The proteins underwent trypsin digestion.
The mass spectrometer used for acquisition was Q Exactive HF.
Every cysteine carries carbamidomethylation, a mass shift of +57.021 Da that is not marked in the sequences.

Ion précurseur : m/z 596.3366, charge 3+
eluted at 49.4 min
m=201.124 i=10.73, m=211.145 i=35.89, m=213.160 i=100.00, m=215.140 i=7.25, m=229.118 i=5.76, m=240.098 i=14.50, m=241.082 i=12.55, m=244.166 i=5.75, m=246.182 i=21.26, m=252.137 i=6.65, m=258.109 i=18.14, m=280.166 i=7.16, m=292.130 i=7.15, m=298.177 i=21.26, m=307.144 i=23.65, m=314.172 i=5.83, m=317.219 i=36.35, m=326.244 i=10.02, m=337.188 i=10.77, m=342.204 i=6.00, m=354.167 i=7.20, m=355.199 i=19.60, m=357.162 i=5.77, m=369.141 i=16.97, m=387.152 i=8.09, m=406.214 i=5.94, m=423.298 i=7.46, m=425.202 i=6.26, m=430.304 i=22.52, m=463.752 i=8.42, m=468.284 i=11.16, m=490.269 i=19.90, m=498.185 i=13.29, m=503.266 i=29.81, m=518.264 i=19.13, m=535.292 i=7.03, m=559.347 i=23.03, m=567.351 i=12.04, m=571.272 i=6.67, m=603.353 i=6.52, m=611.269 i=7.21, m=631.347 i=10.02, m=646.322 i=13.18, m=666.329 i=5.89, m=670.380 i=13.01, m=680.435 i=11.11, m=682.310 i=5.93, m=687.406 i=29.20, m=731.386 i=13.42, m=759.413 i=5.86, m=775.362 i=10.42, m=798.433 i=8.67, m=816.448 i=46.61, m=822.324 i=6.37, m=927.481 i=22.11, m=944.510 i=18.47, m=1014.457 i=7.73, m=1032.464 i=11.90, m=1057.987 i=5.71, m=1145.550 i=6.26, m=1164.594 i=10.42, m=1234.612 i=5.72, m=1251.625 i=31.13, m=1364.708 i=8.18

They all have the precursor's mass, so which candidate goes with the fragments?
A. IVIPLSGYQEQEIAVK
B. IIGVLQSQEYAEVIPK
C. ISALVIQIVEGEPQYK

Answer: A, IVIPLSGYQEQEIAVK. Totals of matched b and y ions: 15 for A, 2 for B and 2 for C.

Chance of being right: 99%
Peak annotations: {"b2": 213.160, "y7": 816.448, "y3": 317.219, "int(IP)": 211.145, "y11": 1251.625, "y6": 687.406, "y5": 559.347, "y4": 430.304, "y8-NH3": 927.481, "y2": 246.182, "int(PLS)": 298.177, "int(PLSG)": 355.199, "int(PLSGY)": 518.264, "y8": 944.510, "int(QE)": 258.109, "int(EQE-H2O)": 369.141, "int(QE-H2O)": 240.098, "y13^2": 731.386, "int(PLSGYQ)": 646.322, "y6-NH3": 670.380, "b7": 680.435, "int(LS)": 201.124, "y10": 1164.594, "b3": 326.244, "y7-H2O": 798.433, "y8-H2O^2": 463.752, "y12": 1364.708, "int(EQE)": 387.152, "b4": 423.298, "int(PLS-H2O)": 280.166, "int(YQ)": 292.130, "int(EIA)": 314.172}